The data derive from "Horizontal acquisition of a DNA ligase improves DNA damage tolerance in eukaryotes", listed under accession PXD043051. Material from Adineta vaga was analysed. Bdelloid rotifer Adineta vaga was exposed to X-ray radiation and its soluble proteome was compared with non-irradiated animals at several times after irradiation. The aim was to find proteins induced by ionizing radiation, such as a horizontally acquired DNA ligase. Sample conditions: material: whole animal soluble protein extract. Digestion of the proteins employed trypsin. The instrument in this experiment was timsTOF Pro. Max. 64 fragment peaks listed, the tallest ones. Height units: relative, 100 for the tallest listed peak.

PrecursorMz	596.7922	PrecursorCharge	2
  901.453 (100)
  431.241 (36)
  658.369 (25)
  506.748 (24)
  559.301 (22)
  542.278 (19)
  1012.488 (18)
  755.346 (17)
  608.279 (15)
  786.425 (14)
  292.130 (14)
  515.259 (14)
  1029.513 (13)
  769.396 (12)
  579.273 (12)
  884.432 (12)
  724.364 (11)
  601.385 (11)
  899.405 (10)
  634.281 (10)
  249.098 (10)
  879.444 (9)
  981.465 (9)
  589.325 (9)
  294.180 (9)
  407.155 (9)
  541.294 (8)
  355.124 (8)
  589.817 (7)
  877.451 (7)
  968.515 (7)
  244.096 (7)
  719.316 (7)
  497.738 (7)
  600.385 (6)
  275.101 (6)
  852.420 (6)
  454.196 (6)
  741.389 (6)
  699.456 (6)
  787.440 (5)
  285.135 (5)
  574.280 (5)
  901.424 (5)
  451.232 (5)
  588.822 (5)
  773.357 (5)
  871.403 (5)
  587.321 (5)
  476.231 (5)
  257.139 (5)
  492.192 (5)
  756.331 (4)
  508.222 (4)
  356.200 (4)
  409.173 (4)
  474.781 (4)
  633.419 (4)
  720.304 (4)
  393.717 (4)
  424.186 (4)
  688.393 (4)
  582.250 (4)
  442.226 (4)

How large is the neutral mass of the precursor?
It is 1191.570 Da, since (m/z − 1.00728) × 2 gives that value.

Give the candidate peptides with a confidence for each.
{"YQDQVQHFK": "confident"}

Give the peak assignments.
294.180 y2 | 431.241 y3 | 559.301 y4 | 658.369 y5 | 786.425 y6 | 393.717 y6++ | 901.453 y7 | 451.232 y7++ | 1029.513 y8 | 515.259 y8++ | 292.130 b2 | 407.155 b3 | 634.281 b5 | 899.405 b7 | 542.278 y4-NH3 | 769.396 y6-NH3 | 884.432 y7-NH3 | 442.226 y7-H2O++ | 1012.488 y8-NH3 | 506.748 y8-NH3++ | 275.101 b2-NH3 | 871.403 a7 | 257.139 internal HF-CO | 285.135 internal HF